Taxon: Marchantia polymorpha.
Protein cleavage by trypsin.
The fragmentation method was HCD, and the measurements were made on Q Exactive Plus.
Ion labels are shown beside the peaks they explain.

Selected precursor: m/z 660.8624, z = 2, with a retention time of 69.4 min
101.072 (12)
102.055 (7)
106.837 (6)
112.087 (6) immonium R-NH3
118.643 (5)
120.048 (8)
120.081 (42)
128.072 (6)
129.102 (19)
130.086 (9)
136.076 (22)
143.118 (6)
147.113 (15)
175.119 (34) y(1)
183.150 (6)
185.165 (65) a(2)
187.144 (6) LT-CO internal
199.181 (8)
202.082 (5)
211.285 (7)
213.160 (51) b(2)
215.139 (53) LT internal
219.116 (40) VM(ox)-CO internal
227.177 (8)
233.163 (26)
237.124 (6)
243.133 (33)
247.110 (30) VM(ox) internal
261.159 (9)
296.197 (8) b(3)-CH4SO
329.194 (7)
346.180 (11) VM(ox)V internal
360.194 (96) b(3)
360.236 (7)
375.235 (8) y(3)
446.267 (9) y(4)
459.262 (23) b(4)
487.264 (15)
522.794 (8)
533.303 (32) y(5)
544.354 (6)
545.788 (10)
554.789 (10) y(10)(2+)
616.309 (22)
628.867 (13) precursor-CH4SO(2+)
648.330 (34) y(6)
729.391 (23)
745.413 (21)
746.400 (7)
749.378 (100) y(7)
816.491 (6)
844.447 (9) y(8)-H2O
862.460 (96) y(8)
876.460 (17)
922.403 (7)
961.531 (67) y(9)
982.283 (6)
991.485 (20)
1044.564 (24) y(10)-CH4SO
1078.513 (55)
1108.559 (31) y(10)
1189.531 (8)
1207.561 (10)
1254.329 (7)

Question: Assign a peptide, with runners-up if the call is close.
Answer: LVM(ox)VLTDSASIR (99%)

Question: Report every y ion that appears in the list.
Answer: y1, y3, y4, y5, y6, y7, y8, y9 and y10.